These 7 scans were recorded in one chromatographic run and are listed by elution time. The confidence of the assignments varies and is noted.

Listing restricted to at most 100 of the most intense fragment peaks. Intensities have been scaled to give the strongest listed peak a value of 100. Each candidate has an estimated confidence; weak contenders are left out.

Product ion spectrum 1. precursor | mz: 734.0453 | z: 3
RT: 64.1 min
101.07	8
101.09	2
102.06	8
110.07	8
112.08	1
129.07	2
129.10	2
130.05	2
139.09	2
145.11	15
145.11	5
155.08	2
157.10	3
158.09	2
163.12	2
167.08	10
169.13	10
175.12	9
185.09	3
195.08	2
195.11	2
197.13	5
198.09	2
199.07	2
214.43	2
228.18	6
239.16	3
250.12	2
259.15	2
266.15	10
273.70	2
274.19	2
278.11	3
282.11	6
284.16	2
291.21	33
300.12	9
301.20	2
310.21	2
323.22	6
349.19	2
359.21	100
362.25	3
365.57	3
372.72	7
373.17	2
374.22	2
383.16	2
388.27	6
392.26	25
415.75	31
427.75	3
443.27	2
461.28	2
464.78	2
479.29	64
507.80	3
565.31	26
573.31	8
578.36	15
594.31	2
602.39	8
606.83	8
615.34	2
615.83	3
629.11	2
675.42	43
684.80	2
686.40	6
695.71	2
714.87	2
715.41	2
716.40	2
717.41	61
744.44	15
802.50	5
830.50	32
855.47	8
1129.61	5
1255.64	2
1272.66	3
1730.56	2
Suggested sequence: (itraq4)-NAK(itraq4)DIPSDTQS(ph)PVSTK(itraq4)
Assignment confidence: firm
Alternative assignments: nothing close
Modifications: an iTRAQ 4-plex tag on the N-terminus, an iTRAQ 4-plex tag on K3, phosphorylation on S11 and an iTRAQ 4-plex tag on K16
Intensity explained: 79%
Order not fixed by the main ion series: A2-K3, P6-S7, Q10-S11
Fragment assignments: 359.21 -> b4 2+ | 479.29 -> y3 | 717.41 -> b4 | 675.42 -> y5 | 291.21 -> y1 | 830.50 -> b5 | 415.75 -> b5 2+ | 565.31 -> b8 2+ | 392.26 -> y2 | 145.11 -> tag ion | 578.36 -> y4 | 744.44 -> y6-H3PO4 | 167.08 -> int. PS-H2O | 169.13 -> int. PV-CO | 266.15 -> int. PVS-H2O | 300.12 -> int. PSD | 606.83 -> b9-H2O 2+ | 101.07 -> imm. Q | 602.39 -> b3 | 372.72 -> y6-H3PO4 2+ | 282.11 -> int. PSD-H2O | 1129.61 -> b8 | 197.13 -> int. PV | 802.50 -> a5 | 157.10 -> int. PS-CO | 507.80 -> b7 2+ | 1272.66 -> y11-H3PO4 | 185.09 -> int. PS | 615.83 -> b9 2+ | 461.28 -> y3-H2O | 259.15 -> b1 | 274.19 -> y1-NH3 | 284.16 -> int. PVS

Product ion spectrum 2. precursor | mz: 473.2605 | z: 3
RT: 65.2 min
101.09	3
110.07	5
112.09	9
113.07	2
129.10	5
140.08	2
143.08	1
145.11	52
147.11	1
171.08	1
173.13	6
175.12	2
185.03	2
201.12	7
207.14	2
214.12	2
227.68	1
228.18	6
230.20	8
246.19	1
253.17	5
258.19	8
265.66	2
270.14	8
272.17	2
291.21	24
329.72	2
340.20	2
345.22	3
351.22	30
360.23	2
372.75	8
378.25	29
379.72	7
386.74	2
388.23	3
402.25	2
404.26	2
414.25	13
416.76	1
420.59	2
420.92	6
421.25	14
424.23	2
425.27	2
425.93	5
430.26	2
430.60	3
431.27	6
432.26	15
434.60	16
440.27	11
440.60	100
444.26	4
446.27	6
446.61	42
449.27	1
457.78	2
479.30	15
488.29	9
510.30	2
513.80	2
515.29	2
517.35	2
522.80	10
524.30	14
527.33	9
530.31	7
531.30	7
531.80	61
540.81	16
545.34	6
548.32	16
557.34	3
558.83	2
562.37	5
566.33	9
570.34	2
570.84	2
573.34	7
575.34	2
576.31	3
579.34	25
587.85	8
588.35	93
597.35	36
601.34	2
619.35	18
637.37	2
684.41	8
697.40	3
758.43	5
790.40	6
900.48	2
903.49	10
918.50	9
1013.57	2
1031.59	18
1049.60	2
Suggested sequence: (itraq4)-LSSLRAS(ph)TSK(itraq4)
Assignment confidence: firm
Alternative assignments: nothing close
Modifications: an iTRAQ 4-plex tag on the N-terminus, phosphorylation on S7 and an iTRAQ 4-plex tag on K10
Intensity explained: 49%
Order not fixed by the main ion series: none
Fragment assignments: 440.60 -> parent-H3PO4 3+ | 531.80 -> y9-H3PO4 2+ | 145.11 -> tag ion | 351.22 -> b5 2+ | 378.25 -> y2 | 291.21 -> y1 | 619.35 -> y5-H3PO4 | 548.32 -> y4-H3PO4 | 432.26 -> b3 | 479.30 -> y3 | 421.25 -> b7-H3PO4 2+ | 414.25 -> b3-H2O | 488.29 -> y8-H3PO4 2+ | 112.09 -> imm. R-NH3 | 527.33 -> b4-H2O | 230.20 -> a1 | 684.41 -> b5-NH3 | 258.19 -> b1 | 201.12 -> int. SL | 173.13 -> int. SL-CO | 545.34 -> b4 | 444.26 -> int. SSLR | 388.23 -> y6-H3PO4 2+ | 345.22 -> b2 | 360.23 -> y2-H2O | 517.35 -> a4 | 404.26 -> a3 | 515.29 -> b9-H3PO4 2+ | 386.74 -> b6 2+

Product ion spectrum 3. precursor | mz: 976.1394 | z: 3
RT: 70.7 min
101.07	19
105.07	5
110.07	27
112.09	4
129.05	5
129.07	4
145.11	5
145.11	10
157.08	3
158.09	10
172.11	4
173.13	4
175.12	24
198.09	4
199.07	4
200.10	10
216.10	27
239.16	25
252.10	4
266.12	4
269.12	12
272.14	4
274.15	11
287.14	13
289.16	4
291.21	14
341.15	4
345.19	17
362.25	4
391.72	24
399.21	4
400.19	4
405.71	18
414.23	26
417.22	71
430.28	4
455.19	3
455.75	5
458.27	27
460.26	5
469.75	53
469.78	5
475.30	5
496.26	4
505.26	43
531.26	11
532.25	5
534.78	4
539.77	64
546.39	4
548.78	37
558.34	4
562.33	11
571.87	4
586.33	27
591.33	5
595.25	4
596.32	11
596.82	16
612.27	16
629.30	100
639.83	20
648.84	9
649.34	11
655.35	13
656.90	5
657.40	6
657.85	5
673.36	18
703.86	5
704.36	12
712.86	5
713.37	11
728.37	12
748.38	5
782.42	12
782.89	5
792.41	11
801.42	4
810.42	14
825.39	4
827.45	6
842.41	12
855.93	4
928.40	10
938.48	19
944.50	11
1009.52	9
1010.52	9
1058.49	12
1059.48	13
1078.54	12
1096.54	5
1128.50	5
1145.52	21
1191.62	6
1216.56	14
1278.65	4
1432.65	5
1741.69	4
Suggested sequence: (itraq4)-EALQSHQASISQASQASSENVPDQNR
Assignment confidence: firm
Alternative assignments: nothing close
Modifications: an iTRAQ 4-plex tag on the N-terminus
Intensity explained: 77%
Order not fixed by the main ion series: I10-S11, S14-Q15, S18-E19
Fragment assignments: 629.30 -> y5 | 417.22 -> y3 | 539.77 -> b9-H2O 2+ | 469.75 -> b7 2+ | 505.26 -> b8 2+ | 548.78 -> b9 2+ | 110.07 -> imm. H | 586.33 -> b4 | 216.10 -> int. QS | 458.27 -> b3 | 175.12 -> y1 | 1145.52 -> y10 | 639.83 -> b11-H2O 2+ | 938.48 -> b7 | 101.07 -> imm. Q | 673.36 -> b5 | 405.71 -> b6 2+ | 345.19 -> b2 | 612.27 -> y5-NH3 | 1216.56 -> y11 | 810.42 -> b6 | 287.14 -> int. QAS | 655.35 -> b5-H2O | 1059.48 -> y9 13C | 1078.54 -> b9-H2O | 269.12 -> int. QAS-H2O | 842.41 -> y7 | 1058.49 -> y9 | 728.37 -> y6 | 782.42 -> a6 | 649.34 -> b11 2+ 13C | 274.15 -> b1 | 792.41 -> b6-H2O | 596.32 -> b10-H2O 2+ | 158.09 -> y1-NH3 | 200.10 -> int. QA | 648.84 -> b11 2+ | 1010.52 -> b8 13C | 1009.52 -> b8 | 1191.62 -> b10-H2O | 712.86 -> b12 2+ | 703.86 -> b12-H2O 2+ | 748.38 -> b13 2+ | 145.11 -> tag ion | 1096.54 -> b9 | 1128.50 -> y10-NH3 | 782.89 -> b14-H2O 2+ | 532.25 -> y4 | 399.21 -> y3-H2O | 112.09 -> imm. R-NH3 | 341.15 -> int. PDQ | 558.34 -> a4 | 496.26 -> b8-H2O 2+ | 172.11 -> int. QA-CO | 430.28 -> a3 | 400.19 -> y3-NH3 | 198.09 -> int. QS-H2O | 825.39 -> y7-NH3 | 289.16 -> y2 | 266.12 -> int. HQ | 1278.65 -> b11-H2O | 272.14 -> y2-NH3 | 855.93 -> b15 2+ | 455.19 -> int. PDQN

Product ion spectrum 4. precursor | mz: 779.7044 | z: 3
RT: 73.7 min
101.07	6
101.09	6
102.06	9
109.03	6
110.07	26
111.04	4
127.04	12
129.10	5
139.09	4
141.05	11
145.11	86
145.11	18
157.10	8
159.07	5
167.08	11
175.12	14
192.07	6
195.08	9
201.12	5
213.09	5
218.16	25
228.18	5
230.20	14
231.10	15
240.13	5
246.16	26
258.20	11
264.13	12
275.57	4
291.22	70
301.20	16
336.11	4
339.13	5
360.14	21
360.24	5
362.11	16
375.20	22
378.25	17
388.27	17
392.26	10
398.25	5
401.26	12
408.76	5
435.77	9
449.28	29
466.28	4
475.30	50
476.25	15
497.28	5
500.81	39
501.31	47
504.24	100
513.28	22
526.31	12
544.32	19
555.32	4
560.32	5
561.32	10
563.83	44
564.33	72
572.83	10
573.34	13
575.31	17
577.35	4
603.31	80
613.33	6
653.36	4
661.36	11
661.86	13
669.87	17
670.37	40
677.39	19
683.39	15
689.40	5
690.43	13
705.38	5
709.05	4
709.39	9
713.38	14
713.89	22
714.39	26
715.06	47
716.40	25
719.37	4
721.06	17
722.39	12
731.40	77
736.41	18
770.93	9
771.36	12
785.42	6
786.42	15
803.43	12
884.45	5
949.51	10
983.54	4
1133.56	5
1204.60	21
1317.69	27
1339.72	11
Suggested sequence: (itraq4)-TEEVLS(ph)PDGSPSK(itraq4)S(ph)PSK(itraq4)
Assignment confidence: tentative
Alternative assignments: (itraq4)-TEEVLSPDGS(ph)PSK(itraq4)S(ph)PSK(itraq4) (speculative)
The doubt is over which residue is modified.
Fragment assignments for the first candidate: 504.24 -> b3 | 145.11 -> tag ion | 603.31 -> b4 | 291.22 -> y1 | 475.30 -> y3 | 501.31 -> y7-H3PO4 2+ 13C | 500.81 -> y7-H3PO4 2+ | 246.16 -> b1 | 716.40 -> b5 | 218.16 -> a1 | 375.20 -> b2 | 544.32 -> y4-H3PO4 | 575.31 -> a4 | 378.25 -> y2 | 476.25 -> a3 | 573.34 -> y9-H3PO4 2+ 13C | 572.83 -> y9-H3PO4 2+ | 102.06 -> imm. E | 785.42 -> b6-H3PO4 | 408.76 -> y5-H3PO4 2+ | 360.24 -> y2-H2O

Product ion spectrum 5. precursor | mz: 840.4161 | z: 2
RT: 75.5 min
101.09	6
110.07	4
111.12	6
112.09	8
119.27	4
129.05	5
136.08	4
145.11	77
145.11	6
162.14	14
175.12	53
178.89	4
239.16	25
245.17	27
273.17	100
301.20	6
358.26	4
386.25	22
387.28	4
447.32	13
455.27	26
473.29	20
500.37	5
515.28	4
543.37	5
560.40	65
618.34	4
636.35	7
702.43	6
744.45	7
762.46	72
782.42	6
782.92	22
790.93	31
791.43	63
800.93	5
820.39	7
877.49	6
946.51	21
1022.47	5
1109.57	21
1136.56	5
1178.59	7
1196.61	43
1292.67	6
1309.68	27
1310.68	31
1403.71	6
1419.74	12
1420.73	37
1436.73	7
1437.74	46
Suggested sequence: (itraq4)-QLSYS(ph)DSDLK(itraq4)R
Assignment confidence: firm
Alternative assignments: nothing close
Modifications: an iTRAQ 4-plex tag on the N-terminus, phosphorylation on S5 and an iTRAQ 4-plex tag on K10
Intensity explained: 71%
Order not fixed by the main ion series: S7-D8
Fragment assignments: 273.17 -> b1 | 145.11 -> tag ion | 762.46 -> y5 | 560.40 -> y3 | 791.43 -> parent-H3PO4 2+ | 175.12 -> y1 | 1196.61 -> y9-H3PO4 | 1310.68 -> y10-H3PO4 13C | 1309.68 -> y10-H3PO4 | 245.17 -> a1 | 455.27 -> b3-H2O | 386.25 -> b2 | 946.51 -> y7-H3PO4 | 1109.57 -> y8-H3PO4 | 473.29 -> b3 | 447.32 -> y2 | 112.09 -> imm. R-NH3 | 820.39 -> b6-H3PO4 | 744.45 -> y5-H2O | 636.35 -> b4 | 877.49 -> y6 | 543.37 -> y3-NH3 | 358.26 -> a2 | 618.34 -> b4-H2O | 136.08 -> imm. Y

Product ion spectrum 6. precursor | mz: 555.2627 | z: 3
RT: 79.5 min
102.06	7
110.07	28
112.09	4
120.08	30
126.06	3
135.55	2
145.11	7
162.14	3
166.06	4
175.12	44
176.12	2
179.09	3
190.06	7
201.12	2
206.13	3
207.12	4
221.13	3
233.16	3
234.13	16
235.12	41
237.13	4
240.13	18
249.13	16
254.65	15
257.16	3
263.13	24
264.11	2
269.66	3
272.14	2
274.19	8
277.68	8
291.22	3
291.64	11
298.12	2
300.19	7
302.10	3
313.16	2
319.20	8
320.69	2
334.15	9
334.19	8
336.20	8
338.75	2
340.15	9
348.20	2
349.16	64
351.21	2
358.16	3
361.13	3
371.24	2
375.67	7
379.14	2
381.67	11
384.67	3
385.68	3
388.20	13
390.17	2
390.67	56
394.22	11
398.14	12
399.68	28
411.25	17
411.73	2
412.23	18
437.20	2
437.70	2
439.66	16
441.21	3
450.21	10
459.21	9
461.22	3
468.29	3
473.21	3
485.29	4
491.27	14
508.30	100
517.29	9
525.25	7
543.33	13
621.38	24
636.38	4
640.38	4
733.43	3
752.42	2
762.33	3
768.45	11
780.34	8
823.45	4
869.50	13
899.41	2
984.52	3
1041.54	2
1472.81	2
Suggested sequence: (itraq4)-S(ph)SSHGDTFLPHVR
Assignment confidence: tentative
Alternative assignments: (itraq4)-SSS(ph)HGDTFLPHVR (speculative); (itraq4)-SS(ph)SHGDTFLPHVR (speculative)
The doubt is over which residue is modified.
Fragment assignments for the first candidate: 508.30 -> y4 | 349.16 -> b6-H3PO4 2+ | 175.12 -> y1 | 235.12 -> int. PH | 120.08 -> imm. F | 399.68 -> b7-H3PO4 2+ | 110.07 -> imm. H | 621.38 -> y5 | 263.13 -> b4-H3PO4 2+ | 411.25 -> y3 | 439.66 -> b7-H2O 2+ | 254.65 -> y4 2+ | 491.27 -> y4-NH3 | 869.50 -> y7 | 388.20 -> b3-H3PO4 | 398.14 -> b6 2+ | 394.22 -> y3-NH3 | 291.64 -> b5-H3PO4 2+ | 768.45 -> y6 | 274.19 -> y2 | 334.19 -> int. PHV | 145.11 -> tag ion | 525.25 -> b4-H3PO4 | 237.13 -> int. HV | 207.12 -> int. PH-CO | 112.09 -> imm. R-NH3 | 206.13 -> y3 2+ | 984.52 -> y8 | 473.21 -> b8-H3PO4 2+ | 257.16 -> y2-NH3 | 1041.54 -> y9 | 348.20 -> int. LPH

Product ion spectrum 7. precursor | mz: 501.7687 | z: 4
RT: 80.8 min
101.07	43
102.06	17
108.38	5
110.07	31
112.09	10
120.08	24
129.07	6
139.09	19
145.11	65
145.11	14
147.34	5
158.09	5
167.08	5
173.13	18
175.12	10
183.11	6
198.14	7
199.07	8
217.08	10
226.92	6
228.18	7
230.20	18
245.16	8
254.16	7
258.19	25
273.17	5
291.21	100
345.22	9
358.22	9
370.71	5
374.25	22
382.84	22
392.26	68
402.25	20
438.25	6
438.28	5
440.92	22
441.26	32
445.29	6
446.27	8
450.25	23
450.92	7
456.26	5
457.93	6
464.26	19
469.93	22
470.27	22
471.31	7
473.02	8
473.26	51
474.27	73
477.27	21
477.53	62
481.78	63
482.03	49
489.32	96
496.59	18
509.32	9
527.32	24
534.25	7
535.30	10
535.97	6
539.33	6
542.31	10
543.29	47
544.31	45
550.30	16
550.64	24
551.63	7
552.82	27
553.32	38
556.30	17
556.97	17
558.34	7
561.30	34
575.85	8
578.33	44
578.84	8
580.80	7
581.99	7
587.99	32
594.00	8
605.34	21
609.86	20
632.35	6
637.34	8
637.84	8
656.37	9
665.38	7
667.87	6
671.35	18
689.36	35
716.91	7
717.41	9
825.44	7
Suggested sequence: (itraq4)-LSESQLSFRRS(ph)PTK(itraq4)
Assignment confidence: good
Alternative assignments: (itraq4)-LSESQLS(ph)FRRSPTK(itraq4) (speculative)
The doubt is over which residue is modified.
Modifications: an iTRAQ 4-plex tag on the N-terminus, phosphorylation on S11 and an iTRAQ 4-plex tag on K14
Intensity explained: 44%
Order not fixed by the main ion series: L6-R10
Fragment assignments for the first candidate: 291.21 -> y1 | 489.32 -> y3 | 474.27 -> b3 | 392.26 -> y2 | 145.11 -> tag ion | 543.29 -> b4-H2O | 101.07 -> imm. Q | 689.36 -> b5 | 561.30 -> b4 | 552.82 -> y8-H3PO4 2+ | 258.19 -> b1 | 120.08 -> imm. F | 450.25 -> b10 3+ | 374.25 -> y2-H2O | 477.27 -> parent-H3PO4 4+ | 230.20 -> a1 | 671.35 -> b5-H2O | 102.06 -> imm. E | 112.09 -> imm. R-NH3 | 717.41 -> y11-H3PO4 2+ 13C | 345.22 -> b2 | 446.27 -> a3 | 245.16 -> y3 2+ | 558.34 -> y4-H3PO4 | 471.31 -> y3-H2O | 716.91 -> y11-H3PO4 2+ | 456.26 -> b3-H2O

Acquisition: This one is from Mus musculus. Sample details: material: primary astrocytes; extract: singly phosphorylated peptides; fraction: 2. Peptides were generated by digestion with trypsin. The instrument used was Q Exactive.